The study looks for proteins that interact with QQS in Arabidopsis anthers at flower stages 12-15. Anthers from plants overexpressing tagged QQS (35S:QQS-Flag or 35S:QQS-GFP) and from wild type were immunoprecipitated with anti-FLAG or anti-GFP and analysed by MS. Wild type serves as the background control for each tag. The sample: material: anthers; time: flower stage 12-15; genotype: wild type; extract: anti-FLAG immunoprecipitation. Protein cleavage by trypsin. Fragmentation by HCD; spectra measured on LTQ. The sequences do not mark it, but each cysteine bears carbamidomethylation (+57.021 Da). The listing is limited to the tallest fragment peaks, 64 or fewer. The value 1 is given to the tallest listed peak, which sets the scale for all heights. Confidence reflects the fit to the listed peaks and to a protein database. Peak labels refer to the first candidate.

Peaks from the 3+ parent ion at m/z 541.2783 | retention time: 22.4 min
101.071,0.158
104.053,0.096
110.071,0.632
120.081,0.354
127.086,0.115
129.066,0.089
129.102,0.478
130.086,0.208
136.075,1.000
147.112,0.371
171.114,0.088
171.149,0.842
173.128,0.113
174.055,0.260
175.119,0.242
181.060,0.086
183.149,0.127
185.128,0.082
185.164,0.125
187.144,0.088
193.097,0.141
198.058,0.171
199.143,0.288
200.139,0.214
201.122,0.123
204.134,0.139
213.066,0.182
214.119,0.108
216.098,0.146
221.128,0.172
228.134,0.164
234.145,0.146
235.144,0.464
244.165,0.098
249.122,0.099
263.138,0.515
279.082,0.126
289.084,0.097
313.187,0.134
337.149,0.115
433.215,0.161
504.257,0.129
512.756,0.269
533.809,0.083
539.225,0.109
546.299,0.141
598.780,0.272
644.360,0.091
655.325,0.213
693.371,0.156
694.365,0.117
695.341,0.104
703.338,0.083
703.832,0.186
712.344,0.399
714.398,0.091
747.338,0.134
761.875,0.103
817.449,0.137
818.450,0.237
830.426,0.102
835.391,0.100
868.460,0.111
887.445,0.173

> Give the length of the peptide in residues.
The peptide has 15 residues.

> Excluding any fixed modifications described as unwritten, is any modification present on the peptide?
No modifications to list.

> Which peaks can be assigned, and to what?
175.119 = y1; 433.215 = y4; 546.299 = y5; 693.371 = y6; 830.426 = y7; 887.445 = y8; 512.756 = y9++; 598.780 = y11++; 655.325 = y12++; 712.344 = y13++; 761.875 = y14++; 199.143 = b2; 313.187 = b3; 703.338 = y13-H2O++; 703.832 = y13-NH3++; 171.149 = a2; 110.071 = imm(H); 120.081 = imm(F)

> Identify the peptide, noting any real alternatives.
VVNLGDHGHFLSNGR
Conf.: confident, 99%

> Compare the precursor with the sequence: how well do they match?
Calculated m/z 541.2780 implies an error of +0.6 ppm.

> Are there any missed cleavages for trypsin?
There are none.

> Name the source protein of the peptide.
Naringenin,2-oxoglutarate 3-dioxygenase (F3H, Q9S818), residues 255 to 269 (shared; other genes: 3).

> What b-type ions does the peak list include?
b2 and b3.